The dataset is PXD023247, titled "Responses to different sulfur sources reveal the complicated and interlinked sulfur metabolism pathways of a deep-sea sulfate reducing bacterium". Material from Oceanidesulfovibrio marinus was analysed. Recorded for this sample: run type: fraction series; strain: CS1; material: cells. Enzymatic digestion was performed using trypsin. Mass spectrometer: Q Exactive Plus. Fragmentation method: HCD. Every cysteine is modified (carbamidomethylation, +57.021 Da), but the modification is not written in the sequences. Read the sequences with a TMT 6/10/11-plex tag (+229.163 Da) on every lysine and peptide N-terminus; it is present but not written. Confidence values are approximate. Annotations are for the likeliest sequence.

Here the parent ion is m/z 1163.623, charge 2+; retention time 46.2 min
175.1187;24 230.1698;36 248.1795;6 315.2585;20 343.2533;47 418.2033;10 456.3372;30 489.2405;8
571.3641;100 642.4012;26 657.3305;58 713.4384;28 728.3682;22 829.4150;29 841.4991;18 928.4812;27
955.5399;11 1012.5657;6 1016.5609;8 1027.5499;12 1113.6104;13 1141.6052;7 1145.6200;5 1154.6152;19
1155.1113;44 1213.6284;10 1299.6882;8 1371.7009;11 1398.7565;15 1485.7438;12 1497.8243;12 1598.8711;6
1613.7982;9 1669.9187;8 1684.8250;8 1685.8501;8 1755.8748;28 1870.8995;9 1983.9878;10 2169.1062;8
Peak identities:
y1 +R 175.1187
y4 +GGE 418.2033
y5 +A 489.2405
y7 +PA 657.3305
y8 +A 728.3682
y9 +T 829.4150
y10 +V 928.4812
y11 +V 1027.5499
y12 +W 1213.6284
y14 +GT 1371.7009
y15 +N 1485.7438
y16 +Q 1613.7982
y17 +A 1684.8250
y18 +A 1755.8748
y19 +D 1870.8995
y20 +L 1983.9878
b1 +I 343.2533
b2 +L 456.3372
b3 +D 571.3641
b4 +A 642.4012
b5 +A 713.4384
b6 +Q 841.4991
b7 +N 955.5399
b8 +G 1012.5657
b9 +T 1113.6104
b10 +W 1299.6882
b11 +V 1398.7565
b12 +V 1497.8243
b13 +T 1598.8711
b14 +A 1669.9187
a1 315.2585
precursor-H2O++ 1154.6152
precursor-NH3++ 1155.1113
cleaved tag 230.1698
Hits:
* ILDAAQNGTWVVTAPAAGGER	99%
Modifications: only the fixed ones
Molecular formula: C99[13C]4H165N28[15N]O32
Share of listed intensity explained: 94%
Cleavages seen: 17 of 20
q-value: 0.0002
Neutral mass: 2325.231 Da